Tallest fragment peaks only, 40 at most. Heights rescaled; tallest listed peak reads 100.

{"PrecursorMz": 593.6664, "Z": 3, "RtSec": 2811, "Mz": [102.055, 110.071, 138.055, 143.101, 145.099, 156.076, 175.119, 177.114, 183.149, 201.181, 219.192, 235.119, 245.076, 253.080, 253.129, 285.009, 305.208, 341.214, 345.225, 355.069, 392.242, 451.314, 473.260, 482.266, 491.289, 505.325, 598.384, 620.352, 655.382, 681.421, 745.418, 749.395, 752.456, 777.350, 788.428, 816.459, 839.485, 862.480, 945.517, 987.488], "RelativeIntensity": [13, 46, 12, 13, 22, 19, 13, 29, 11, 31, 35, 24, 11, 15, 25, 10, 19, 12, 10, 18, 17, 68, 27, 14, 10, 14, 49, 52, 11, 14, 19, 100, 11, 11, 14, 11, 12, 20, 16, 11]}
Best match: (+304.21)-SIDEITAM(+15.99)FK(+304.21)
Certainty: near certain
Modified residues: an iTRAQ 8-plex tag on the N-terminus, oxidation on M8 and an iTRAQ 8-plex tag on K10
Molecular formula: C65[13C]14H131N17[15N]2O24S
Precursor error: +1.6 ppm
Matched intensity: 47%
Backbone bonds with an ion: 9 of 9
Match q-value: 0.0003
Protein: Major facilitator superfamily (MFS) profile domain-containing protein (C7M84_023555, A0A3R7NC82)
Location: 468-477
Taxon: Penaeus vannamei
Matched peaks: 102.055: immonium E, 245.076: internal DE, 392.242: b1, 451.314: y1, 505.325: b2, 598.384: y2, 620.352: b3, 681.421: y3-CH4SO, 745.418: y3, 749.395: b4, 752.456: y4-CH4SO, 816.459: y4, 862.480: b5, 945.517: b6-H2O

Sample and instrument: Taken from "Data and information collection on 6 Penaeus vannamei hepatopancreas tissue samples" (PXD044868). Derived from Penaeus vannamei. The sample: material: hepatopancreas; treatment: white spot syndrome virus infection; time: 12 h post infection. The digestion used trypsin. Instrument = Q Exactive HF.